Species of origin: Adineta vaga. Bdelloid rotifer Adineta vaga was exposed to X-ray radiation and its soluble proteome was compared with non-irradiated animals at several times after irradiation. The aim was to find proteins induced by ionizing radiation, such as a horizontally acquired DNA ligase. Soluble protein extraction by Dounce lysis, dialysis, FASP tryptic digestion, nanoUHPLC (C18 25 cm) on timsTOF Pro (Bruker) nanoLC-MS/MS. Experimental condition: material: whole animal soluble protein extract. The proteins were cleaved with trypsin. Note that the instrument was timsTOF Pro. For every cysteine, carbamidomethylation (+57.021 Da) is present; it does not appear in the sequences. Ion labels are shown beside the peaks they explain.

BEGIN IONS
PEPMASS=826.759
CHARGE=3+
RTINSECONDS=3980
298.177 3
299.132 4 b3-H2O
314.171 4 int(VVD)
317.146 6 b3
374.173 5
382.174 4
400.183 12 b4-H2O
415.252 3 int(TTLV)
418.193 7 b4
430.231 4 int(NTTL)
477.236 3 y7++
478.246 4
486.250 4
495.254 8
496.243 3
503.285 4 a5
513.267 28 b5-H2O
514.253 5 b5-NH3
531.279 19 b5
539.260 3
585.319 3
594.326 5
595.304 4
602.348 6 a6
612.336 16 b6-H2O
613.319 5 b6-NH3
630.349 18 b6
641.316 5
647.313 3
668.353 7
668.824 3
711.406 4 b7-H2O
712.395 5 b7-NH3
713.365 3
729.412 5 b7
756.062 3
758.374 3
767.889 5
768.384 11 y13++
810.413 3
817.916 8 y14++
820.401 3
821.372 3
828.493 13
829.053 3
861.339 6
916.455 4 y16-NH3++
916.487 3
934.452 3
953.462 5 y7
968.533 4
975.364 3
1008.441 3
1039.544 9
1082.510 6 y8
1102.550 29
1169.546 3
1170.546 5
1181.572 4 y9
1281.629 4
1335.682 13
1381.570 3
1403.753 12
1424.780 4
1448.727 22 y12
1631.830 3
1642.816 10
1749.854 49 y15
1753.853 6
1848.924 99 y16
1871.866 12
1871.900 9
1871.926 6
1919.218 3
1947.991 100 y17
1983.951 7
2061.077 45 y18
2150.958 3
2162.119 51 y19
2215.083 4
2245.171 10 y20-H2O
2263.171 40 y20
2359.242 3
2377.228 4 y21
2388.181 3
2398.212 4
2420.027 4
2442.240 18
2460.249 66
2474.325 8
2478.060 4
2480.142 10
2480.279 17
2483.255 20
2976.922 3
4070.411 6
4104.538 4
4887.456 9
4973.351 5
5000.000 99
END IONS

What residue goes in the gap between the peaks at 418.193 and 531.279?
Gap of 113.086 observed, consistent with residue mass 113.084 for leucine or isoleucine (L/I).

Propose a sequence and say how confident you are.
TNTTLVVDVSPAVVEKYEQEEK (firm)

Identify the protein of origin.
Ubiquitin carboxyl-terminal hydrolase (EDS130_LOCUS7752, A0A813X4X9, Adineta ricciae), residues 639 to 660; the same sequence is also encoded elsewhere (other genes: 1).